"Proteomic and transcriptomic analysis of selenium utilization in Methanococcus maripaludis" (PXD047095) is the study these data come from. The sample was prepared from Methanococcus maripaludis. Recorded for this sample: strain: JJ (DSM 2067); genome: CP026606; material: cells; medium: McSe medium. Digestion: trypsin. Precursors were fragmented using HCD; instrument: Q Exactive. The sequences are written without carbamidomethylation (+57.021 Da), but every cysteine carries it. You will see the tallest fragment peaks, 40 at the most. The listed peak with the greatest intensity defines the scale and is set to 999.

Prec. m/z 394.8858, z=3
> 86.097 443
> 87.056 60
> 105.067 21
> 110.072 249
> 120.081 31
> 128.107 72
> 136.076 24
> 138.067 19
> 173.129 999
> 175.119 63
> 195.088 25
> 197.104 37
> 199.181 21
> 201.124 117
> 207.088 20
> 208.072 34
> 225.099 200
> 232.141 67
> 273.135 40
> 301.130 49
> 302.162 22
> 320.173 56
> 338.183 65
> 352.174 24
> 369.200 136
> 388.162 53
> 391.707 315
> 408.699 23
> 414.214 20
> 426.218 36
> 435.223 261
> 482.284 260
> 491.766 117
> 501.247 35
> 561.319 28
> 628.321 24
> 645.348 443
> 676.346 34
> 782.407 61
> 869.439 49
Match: SIISHYLHGR
Match confidence: firm, 99%
Mods: none
Formula: C53H83N17O14
Calculated mass: 1181.6305 Da
Error: +4.2 ppm
Intensity explained: 92%
Precursor neutral mass: 1181.636 Da
Residues the ladder does not order: S1-I2
Peak identities: 86.097 (Imm-L/I); 110.072 (Imm-H); 136.076 (Imm-Y); 173.129 (a2); 175.119 (y1); 195.088 (internal HG); 197.104 (internal SH-CO); 201.124 (b2); 207.088 (internal SH-H2O); 225.099 (internal SH); 232.141 (y2); 273.135 (internal HY-CO); 301.130 (internal HY); 320.173 (internal ISH-H2O); 338.183 (internal ISH); 352.174 (y3-NH3); 369.200 (y3); 388.162 (internal SHY); 391.707 (y6++); 414.214 (internal HYL); 426.218 (y7-H2O++); 435.223 (y7++); 482.284 (y4); 491.766 (y8++); 501.247 (internal ISHY); 628.321 (y5-NH3); 645.348 (y5); 782.407 (y6); 869.439 (y7)